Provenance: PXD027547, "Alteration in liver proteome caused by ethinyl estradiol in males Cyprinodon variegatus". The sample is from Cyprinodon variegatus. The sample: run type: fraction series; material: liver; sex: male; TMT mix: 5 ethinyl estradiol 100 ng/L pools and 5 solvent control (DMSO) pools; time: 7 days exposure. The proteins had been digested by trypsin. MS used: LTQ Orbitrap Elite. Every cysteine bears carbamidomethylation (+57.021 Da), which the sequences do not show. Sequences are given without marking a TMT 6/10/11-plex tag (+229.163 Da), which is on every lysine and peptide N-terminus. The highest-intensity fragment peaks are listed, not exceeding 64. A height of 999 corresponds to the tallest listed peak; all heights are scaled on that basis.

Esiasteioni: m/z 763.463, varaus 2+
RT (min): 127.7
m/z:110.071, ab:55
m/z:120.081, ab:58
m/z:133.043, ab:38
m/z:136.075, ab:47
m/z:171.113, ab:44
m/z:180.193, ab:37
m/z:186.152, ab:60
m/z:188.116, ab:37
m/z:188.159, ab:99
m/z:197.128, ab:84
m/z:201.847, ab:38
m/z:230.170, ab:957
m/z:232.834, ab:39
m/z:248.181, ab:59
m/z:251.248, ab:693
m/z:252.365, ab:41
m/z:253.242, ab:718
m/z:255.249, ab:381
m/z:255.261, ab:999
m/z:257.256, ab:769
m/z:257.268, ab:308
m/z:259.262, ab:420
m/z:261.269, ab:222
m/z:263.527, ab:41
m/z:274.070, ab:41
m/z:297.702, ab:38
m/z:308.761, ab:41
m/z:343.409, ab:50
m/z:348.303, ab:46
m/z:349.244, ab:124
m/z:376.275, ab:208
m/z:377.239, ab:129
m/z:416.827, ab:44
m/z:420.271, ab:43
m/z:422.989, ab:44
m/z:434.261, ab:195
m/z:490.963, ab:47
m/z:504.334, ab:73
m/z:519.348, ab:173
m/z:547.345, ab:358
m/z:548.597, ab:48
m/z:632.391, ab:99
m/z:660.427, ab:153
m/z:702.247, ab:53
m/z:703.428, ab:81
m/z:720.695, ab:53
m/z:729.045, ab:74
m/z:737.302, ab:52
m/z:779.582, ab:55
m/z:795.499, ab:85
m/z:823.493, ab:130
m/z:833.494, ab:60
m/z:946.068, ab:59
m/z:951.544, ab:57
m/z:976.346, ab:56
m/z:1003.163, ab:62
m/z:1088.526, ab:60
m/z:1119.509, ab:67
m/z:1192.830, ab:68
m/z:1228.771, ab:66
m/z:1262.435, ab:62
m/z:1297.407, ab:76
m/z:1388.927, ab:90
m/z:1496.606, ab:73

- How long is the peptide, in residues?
  Length: 10 residues.

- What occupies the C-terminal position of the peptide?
  Residue: lysine (K).

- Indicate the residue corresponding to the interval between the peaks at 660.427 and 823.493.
  The distance between the peaks is 163.066, which fits the residue mass of tyrosine (Y), 163.063.

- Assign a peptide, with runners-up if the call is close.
    FGLIYAGAQK (99%)

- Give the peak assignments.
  [(120.081, "imm F"), (136.075, "imm Y"), (230.170, "tag ion"), (349.244, "a1"), (376.275, "y1"), (377.239, "b1"), (434.261, "b2"), (504.334, "y2"), (519.348, "a3"), (547.345, "b3"), (632.391, "y4"), (660.427, "b4"), (703.428, "y5"), (795.499, "a5"), (823.493, "b5"), (951.544, "b7")]

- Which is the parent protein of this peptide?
  Phosphoserine aminotransferase (A0A3Q2CWW5), residues 190 to 199; number of other genes with the same peptide: 1.

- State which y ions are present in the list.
  y1, y2, y4 and y5.

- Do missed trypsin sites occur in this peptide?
  None were missed.

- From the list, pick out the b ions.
  b1, b2, b3, b4, b5 and b7.